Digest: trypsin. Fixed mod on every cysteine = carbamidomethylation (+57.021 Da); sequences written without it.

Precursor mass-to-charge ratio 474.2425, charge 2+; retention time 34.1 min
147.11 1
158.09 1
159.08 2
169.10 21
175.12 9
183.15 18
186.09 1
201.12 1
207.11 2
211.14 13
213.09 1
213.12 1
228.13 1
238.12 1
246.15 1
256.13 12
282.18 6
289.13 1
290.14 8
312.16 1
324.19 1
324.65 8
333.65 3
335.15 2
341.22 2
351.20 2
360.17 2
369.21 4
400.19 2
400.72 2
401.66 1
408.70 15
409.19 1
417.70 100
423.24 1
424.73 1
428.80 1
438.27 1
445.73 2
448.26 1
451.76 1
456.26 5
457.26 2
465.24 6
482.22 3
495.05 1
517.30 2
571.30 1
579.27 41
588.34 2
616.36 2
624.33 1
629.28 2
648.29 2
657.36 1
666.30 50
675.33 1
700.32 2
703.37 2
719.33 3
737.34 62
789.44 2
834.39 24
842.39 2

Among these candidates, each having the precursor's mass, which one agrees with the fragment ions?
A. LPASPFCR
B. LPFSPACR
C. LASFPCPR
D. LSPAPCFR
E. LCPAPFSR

Best fit: A
Count the b and y ions that match: 13 for A, 6 for B, 3 for C, 8 for D and 3 for E.

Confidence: 99%
Marked peaks: y_1-17 158.09 | AS internal 159.08 | PA internal 169.10 | y_1 175.12 | a_2 183.15 | b_2 211.14 | PAS-18 internal 238.12 | PAS internal 256.13 | b_3 282.18 | y_4^2 290.14 | y_5-18^2 324.65 | y_5^2 333.65 | y_2 335.15 | a_4 341.22 | b_4-18 351.20 | y_6-18^2 360.17 | b_4 369.21 | y_7-18^2 408.70 | y_7-17^2 409.19 | y_7^2 417.70 | b_5-18 448.26 | precursor-18^2 465.24 | y_3 482.22 | y_4 579.27 | y_5-18 648.29 | y_5 666.30 | y_6-18 719.33 | y_6 737.34 | y_7 834.39